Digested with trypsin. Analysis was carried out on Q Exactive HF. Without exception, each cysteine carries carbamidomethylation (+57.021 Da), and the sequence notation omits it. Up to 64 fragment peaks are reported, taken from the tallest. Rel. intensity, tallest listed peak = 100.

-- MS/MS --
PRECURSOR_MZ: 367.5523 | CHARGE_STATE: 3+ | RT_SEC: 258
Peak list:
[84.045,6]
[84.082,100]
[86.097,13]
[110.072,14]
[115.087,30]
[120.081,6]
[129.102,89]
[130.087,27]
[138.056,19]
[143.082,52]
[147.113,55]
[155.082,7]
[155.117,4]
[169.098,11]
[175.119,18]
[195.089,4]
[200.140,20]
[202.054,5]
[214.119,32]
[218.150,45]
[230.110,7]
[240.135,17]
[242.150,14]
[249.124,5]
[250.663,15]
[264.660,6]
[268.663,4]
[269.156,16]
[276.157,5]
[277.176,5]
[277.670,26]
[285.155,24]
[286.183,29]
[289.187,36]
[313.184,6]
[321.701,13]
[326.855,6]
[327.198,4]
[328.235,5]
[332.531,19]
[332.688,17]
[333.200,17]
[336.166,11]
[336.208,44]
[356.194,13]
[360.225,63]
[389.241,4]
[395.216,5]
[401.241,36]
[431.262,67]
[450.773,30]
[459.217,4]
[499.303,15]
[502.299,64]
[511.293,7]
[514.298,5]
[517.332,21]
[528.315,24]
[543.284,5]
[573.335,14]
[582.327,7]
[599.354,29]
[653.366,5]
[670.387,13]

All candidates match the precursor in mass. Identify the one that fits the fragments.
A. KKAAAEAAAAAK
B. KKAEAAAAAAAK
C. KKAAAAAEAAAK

KKAEAAAAAAAK, listed as B. b and y ions matched in the spectrum: 11 for A, 13 for B and 7 for C.

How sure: firm, 99%
Ion assignments: Imm-E-H2O 84.045; Imm-K-NH3 84.082; internal AA-CO 115.087; b2 2+ 129.102; y1-NH3 130.087; internal AA 143.082; y1 147.113; y2-H2O 200.140; internal AAA 214.119; y2 218.150; b5 2+ 264.660; internal AAAA 285.155; y3 289.187; b3 328.235; y4 360.225; y5 431.262; y6 502.299; b5-NH3 511.293; b5 528.315; y7 573.335; b6-NH3 582.327; b6 599.354; b7-NH3 653.366; b7 670.387